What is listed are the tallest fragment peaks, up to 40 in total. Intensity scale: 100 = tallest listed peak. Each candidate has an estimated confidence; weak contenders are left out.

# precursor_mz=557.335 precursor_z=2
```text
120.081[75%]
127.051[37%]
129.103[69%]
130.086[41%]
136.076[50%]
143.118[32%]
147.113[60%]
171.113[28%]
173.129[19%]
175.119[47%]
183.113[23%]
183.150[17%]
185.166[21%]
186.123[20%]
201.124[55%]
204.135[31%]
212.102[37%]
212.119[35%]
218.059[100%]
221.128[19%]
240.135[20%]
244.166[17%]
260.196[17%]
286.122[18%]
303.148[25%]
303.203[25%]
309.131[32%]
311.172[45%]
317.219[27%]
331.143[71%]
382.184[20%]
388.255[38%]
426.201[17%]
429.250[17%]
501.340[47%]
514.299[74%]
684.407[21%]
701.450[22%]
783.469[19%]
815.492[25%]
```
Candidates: {"LGQNSLLAGIK": "very strong"}
Modified residues: none
Chemical formula: C49H88N14O15
Explained intensity: 29%
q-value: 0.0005
Neutral mass: 1112.655 Da
Fragment matches:
mz,ion
129.103,y1-H2O
130.086,y1-NH3
143.118,a2
147.113,y1
171.113,b2
260.196,y2
317.219,y3
388.255,y4
501.340,y5
701.450,y7
815.492,y8
Further peaks fit a co-eluting peptide: C[Carbamidomethyl]GIVGLPNVGK, charge 2, m/z 557.31; its peaks: y2 204.135, b2 218.059, y3 303.203, b3 331.143, y5 514.299, y7 684.407, y8 783.469

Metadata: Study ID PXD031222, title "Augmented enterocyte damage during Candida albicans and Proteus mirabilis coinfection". The study's record names Candida albicans and Proteus mirabilis HI4320. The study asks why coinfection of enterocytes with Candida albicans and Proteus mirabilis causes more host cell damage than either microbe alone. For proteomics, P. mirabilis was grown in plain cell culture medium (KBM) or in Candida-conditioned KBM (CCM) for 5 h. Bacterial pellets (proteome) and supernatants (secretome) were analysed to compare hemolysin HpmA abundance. Recorded for this sample: strain: HI4320; medium: KBM cell culture medium; treatment: none (unconditioned medium); time: 5 h. Digestion was done with trypsin. Data acquired on Q Exactive HF.